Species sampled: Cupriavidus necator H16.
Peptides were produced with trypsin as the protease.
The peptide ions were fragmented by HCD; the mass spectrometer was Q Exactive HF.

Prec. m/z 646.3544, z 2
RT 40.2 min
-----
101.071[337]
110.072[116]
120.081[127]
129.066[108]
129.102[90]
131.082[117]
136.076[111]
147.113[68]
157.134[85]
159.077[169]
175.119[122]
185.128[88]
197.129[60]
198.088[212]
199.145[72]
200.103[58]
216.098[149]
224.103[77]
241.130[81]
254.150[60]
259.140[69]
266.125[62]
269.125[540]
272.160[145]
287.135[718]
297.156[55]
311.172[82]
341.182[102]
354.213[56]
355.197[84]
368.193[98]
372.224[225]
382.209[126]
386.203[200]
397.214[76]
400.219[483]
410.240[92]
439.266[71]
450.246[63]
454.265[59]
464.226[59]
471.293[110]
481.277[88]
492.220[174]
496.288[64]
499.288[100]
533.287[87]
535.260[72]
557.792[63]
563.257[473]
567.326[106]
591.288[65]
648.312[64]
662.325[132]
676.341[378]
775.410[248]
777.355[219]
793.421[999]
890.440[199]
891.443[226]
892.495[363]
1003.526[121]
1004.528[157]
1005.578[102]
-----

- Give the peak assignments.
  y4 439.27
y5 496.29
y6 567.33
y8 793.42
y8++ 397.21
y9 892.50
y10 1005.58
b2 129.07
b3 216.10
b4 287.14
b5 400.22
b6 499.29
y8-H2O 775.41
b3-H2O 198.09
b4-H2O 269.13
b5-H2O 382.21
b6-H2O 481.28
a2 101.07
a4 259.14
a5 372.22
a6 471.29
int. AS-CO 131.08
int. AI-CO 157.13
int. AS 159.08
int. AI 185.13
int. VP 197.13
int. SAI-H2O 254.15
int. AGH 266.13
int. SAI 272.16
int. PEAGH 492.22
int. PEAGHA 563.26
Imm-H 110.07

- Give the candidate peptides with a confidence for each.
  GASAIVPEAGHAIV
How sure: 0.99
Also possible: n/a

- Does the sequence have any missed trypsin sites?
  No.

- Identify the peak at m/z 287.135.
  m/z 287.135: b4, the first 4 residues (GASA), charge 1+.

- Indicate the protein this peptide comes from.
  ROK family protein (frcR, Q0K140), residues 409 to 422.

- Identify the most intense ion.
  The identity of the m/z 793.421 peak is y8: the last 8 residues (PEAGHAIV), charge 1+.